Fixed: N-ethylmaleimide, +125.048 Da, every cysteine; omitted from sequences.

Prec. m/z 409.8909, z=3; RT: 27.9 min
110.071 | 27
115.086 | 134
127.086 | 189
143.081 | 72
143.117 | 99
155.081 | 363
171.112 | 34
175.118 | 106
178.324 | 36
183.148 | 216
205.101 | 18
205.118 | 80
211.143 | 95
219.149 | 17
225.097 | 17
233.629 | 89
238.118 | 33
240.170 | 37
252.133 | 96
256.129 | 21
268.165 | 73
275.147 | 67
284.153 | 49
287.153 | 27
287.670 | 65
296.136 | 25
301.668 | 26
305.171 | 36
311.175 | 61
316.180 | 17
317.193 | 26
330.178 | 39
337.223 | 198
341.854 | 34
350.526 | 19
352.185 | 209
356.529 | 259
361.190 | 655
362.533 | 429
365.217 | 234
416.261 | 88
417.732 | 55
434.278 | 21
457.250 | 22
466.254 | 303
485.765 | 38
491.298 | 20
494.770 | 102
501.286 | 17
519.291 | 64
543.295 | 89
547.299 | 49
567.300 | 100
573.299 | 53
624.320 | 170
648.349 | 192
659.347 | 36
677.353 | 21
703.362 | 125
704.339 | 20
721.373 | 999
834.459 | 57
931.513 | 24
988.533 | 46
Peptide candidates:
1) AAPGPLPGTGPHR (confidence 99%)
Modified residues: none
Formula: C54H86N18O15
Matched intensity: 77%
Cleavages seen: 10 of 12
Measured neutral mass: 1226.651 Da
Termini: one end was not made by the enzyme
Residues whose order the peaks leave open: P11-H12
Ion assignments: 110.071 is imm. H, 115.086 is a2, 127.086 is int PG-CO, 143.081 is b2, 155.081 is int PG, 175.118 is y1, 183.148 is int PL-CO, 205.118 is y3 2+, 211.143 is int PL, 233.629 is y4 2+, 238.118 is int PGT-H2O, 252.133 is int PGP, 256.129 is int PGT, 268.165 is int GPL, 275.147 is y5-H2O 2+, 284.153 is y5 2+, 352.185 is y7-H2O 2+, 361.190 is y7 2+, 362.533 is y11 3+, 365.217 is int PGPL, 417.732 is y8 2+, 457.250 is y9-H2O 2+, 466.254 is y4, 485.765 is y10-H2O 2+, 494.770 is y10 2+, 519.291 is int PGPLPG, 543.295 is y11 2+, 567.300 is y5, 624.320 is y6, 703.362 is y7-H2O, 704.339 is y7-NH3, 721.373 is y7, 834.459 is y8, 931.513 is y9, 988.533 is y10

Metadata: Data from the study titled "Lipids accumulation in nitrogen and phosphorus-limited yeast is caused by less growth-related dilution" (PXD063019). Species in the dataset: Yarrowia lipolytica and Rhodotorula toruloides. Recorded for this sample: strain: IFO0880; material: cells; method: label-free data-dependent acquisition, Orbitrap Fusion Lumos. Proteolysis was carried out with trypsin. Method used for fragmentation: HCD.